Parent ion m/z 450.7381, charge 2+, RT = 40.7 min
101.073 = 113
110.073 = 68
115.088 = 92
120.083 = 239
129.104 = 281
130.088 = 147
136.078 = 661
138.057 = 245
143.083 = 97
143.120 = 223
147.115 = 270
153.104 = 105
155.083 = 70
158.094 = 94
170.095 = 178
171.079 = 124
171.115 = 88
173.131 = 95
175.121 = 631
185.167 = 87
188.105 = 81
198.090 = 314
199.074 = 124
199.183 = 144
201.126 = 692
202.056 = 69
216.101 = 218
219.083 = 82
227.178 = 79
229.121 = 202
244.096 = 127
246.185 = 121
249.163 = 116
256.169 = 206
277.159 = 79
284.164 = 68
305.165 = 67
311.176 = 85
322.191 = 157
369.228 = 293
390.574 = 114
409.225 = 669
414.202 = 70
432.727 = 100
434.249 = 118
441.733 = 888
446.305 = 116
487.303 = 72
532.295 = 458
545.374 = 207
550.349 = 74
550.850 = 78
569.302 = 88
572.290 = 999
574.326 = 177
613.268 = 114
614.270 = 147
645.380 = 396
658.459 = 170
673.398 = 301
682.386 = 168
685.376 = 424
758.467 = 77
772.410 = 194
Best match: QSIYSFR - 99%
Molecular formula: C41H61N11O12 | Precursor mass error: +12.8 ppm | Share of listed intensity explained: 52% | Cleavages seen: 6 of 6 | Residues the ladder does not order: none
Fragment assignments: a1 101.073, imm. F 120.083, imm. Y 136.078, y1-NH3 158.094, int SI-CO 173.131, y1 175.121, a2 188.105, b2-H2O 198.090, b2-NH3 199.074, int SI 201.126, b2 216.101, int IY-CO 249.163, int IY 277.159, y2-NH3 305.165, b3-H2O 311.176, y2 322.191, y3 409.225, p-H2O^2 441.733, y4 572.290, y5 685.376, y6 772.410

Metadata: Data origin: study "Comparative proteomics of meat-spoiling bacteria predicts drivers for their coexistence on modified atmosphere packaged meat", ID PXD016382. Sample conditions: material: bacterial cells; medium: meat simulation medium; time: exponential growth phase. Digested with trypsin. Which instrument and fragmentation? Q Exactive HF-X and HCD.